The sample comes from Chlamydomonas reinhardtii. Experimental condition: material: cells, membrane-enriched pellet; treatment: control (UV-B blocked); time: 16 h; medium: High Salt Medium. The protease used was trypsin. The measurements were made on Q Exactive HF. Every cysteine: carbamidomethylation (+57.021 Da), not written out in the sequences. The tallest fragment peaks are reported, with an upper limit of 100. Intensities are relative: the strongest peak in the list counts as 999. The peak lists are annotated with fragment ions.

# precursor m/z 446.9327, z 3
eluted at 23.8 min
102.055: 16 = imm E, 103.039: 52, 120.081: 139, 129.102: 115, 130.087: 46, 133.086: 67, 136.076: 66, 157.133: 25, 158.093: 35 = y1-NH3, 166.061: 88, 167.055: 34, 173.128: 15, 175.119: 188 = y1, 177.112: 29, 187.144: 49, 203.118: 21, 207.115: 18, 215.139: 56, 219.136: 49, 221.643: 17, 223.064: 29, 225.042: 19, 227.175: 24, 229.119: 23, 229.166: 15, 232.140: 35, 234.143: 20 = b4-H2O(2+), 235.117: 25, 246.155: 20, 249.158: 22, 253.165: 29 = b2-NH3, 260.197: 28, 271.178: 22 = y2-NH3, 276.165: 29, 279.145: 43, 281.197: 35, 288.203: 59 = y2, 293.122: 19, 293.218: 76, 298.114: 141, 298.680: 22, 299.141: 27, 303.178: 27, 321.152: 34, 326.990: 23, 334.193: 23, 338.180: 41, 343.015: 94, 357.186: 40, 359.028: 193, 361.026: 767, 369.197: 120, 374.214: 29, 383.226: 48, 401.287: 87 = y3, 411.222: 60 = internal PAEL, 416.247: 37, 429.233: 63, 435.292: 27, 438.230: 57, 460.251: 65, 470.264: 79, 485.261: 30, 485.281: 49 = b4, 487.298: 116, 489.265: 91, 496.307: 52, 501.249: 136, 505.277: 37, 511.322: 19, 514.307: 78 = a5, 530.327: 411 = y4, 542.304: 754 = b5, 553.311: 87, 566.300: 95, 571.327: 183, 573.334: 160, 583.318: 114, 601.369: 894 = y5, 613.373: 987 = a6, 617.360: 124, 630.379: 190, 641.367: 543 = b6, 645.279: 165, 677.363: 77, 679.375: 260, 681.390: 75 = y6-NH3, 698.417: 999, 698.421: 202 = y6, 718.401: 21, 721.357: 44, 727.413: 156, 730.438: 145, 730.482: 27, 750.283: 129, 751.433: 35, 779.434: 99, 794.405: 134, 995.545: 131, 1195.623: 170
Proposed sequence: IRNTGVPAELLR
Conf.: 0.99
Precursor error: -1.2 ppm | Share of listed intensity explained: 38% | Bond coverage: 8 of 11 | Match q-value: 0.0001 | Protein's organism: Chlamydomonas reinhardtii | Measured neutral mass: 1337.776 Da